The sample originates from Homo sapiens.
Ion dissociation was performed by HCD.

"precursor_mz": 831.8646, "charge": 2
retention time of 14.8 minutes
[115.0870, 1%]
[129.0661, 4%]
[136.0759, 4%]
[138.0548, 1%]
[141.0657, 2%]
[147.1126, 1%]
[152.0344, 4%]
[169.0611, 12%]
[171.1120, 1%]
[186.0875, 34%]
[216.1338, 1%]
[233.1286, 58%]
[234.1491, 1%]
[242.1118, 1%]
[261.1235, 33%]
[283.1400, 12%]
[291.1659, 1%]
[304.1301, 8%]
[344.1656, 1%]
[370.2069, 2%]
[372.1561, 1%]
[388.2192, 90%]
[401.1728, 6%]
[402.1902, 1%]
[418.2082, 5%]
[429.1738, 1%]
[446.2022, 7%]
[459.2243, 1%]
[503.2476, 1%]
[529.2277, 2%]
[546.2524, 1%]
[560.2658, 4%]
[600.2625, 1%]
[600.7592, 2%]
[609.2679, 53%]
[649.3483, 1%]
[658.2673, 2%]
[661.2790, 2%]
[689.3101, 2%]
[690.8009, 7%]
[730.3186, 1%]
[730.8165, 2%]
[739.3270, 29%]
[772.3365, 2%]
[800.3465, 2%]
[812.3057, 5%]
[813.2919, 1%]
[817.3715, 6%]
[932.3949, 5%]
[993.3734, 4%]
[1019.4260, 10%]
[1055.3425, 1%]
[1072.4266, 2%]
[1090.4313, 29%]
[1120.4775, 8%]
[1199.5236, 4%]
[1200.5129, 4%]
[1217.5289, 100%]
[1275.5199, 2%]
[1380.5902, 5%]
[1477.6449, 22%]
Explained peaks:
147.1126  y(1) +K
291.1659  y(3) +GS
388.2192  y(4) +P
503.2476  y(5) +D
560.2658  y(6) +G
689.3101  y(7) +E
817.3715  y(8) +Q
932.3949  y(9) +D
1019.4260  y(10) +S
1120.4775  y(11) +T
1217.5289  y(12) +P
609.2679  y(12)++
1380.5902  y(13) +Y
690.8009  y(13)++
1477.6449  y(14) +P
739.3270  y(14)++
186.0875  b(2) +GQ
283.1400  b(3) +P
446.2022  b(4) +Y
1275.5199  b(12)
216.1338  y(2)-H2O
370.2069  y(4)-H2O
800.3465  y(8)-NH3
1199.5236  y(12)-H2O
1200.5129  y(12)-NH3
600.2625  y(12)-H2O++
600.7592  y(12)-NH3++
730.3186  y(14)-H2O++
730.8165  y(14)-NH3++
169.0611  b(2)-NH3
429.1738  b(4)-NH3
418.2082  a(4)
233.1286  int(PY-CO)
242.1118  int(PGS)
261.1235  int(PY)
459.2243  int(PYPT)
529.2277  int(PTSDQ)
546.2524  int(PYPTS)
658.2673  int(PTSDQE)
661.2790  int(PYPTSD)
136.0759  immonium Y
Ranked matches:
* GQPYPTSDQEGDPGSK - 99%
Modifications: none; Elemental formula: C69H103N19O29; Calculated mass: 1661.7169 Da; Explained intensity: 87%; Backbone bonds with an ion: 13 of 15; Organism: Homo sapiens; Measured neutral mass: 1661.715 Da